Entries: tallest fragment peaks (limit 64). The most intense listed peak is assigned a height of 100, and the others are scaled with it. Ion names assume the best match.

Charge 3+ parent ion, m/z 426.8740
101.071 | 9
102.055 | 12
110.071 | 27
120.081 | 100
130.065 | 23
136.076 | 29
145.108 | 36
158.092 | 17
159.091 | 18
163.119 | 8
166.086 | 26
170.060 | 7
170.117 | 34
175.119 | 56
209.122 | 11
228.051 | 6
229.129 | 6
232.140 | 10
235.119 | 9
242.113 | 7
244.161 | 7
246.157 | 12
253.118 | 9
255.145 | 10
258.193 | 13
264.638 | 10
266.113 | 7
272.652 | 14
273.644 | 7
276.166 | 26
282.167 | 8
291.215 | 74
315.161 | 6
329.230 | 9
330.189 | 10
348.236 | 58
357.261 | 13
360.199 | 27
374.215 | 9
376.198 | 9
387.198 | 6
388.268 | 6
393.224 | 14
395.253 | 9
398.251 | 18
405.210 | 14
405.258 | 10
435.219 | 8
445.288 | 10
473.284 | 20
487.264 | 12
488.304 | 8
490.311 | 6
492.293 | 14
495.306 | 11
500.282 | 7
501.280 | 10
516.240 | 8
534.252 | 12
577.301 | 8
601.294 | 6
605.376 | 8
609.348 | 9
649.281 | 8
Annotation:
| m/z | ion |
|---|---|
| 175.12 | y1 +R |
| 276.17 | y2 +T |
| 405.21 | y3 +E |
| 534.25 | y4 +E |
| 649.28 | y5 +D |
| 258.19 | b1 +[+144.1021]-I |
| 329.23 | b2 +A |
| 158.09 | y1-NH3 |
| 387.20 | y3-H2O |
| 516.24 | y4-H2O |
| 102.06 | imm. E |
| 159.09 | imm. W |
| 145.11 | cleaved tag |
Sequence: [+144.1021]-IAWDDEETR
Probability correct: 0.99
Could also be: none found
Modifications: an iTRAQ 4-plex tag on the N-terminus | Monoisotopic mass: 1277.6010 Da | Error: -0.6 ppm | Intensity explained: 23% | Backbone bonds with an ion: 7 of 8 | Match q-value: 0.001 | Source protein: Propionyl-CoA carboxylase alpha chain, mitochondrial (Pcca, Q91ZA3) | Organism: Mus musculus | Observed mass: 1277.600 Da | Order not fixed by the main ion series: W3-D4

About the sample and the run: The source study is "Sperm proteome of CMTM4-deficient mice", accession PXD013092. The sample was taken from Mus musculus. Recorded for this sample: material: sperm; itraq mix: Cmtm4 knockout and wild type. Cleavage enzyme: trypsin. The measurements were made on Q Exactive.